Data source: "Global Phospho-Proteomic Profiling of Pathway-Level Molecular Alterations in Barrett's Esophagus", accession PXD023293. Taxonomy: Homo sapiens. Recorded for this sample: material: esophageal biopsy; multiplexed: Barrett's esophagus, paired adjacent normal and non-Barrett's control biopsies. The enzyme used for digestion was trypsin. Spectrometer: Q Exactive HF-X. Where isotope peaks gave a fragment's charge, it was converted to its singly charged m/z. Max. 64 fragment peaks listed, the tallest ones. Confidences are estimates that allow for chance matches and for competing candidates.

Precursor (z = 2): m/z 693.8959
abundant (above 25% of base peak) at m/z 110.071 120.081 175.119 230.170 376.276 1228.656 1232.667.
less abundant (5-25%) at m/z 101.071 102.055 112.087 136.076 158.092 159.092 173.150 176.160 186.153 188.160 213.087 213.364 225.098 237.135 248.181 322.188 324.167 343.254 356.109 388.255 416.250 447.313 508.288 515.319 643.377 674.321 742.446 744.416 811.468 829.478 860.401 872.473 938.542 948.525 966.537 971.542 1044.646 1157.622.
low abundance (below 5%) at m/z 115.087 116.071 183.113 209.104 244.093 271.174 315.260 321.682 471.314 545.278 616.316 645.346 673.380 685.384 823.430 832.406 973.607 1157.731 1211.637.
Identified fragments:
175.119	y1+ +R
322.188	y2+ +F
645.346	y5+ +SHV
744.416	y6+ +V
872.473	y7+ +Q
971.542	y8+ +V
416.250	b1+ +(+229.16)-W
515.319	b2+ +V
643.377	b3+ +Q
742.446	b4+ +V
829.478	b5+ +S
966.537	b6+ +H
158.092	y1-NH3+
811.468	b5-H2O+
948.525	b6-H2O+
388.255	a1+
938.542	a6+
685.384	parent-NH3++
225.098	SH internal
237.135	HV internal
324.167	VSH internal
101.071	immonium Q
110.071	immonium H
112.087	immonium R-NH3
120.081	immonium F
159.092	immonium W
230.170	cleaved tag
Proposed sequence: (+229.16)-WVQVSHVFR
Probability correct: 0.99
Molecular formula: C63[13C]4H100N17[15N]O14
Monoisotopic mass: 1385.7771 Da
Precursor mass error: +0.1 ppm
Share of listed intensity explained: 60%
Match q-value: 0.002
Organism: Homo sapiens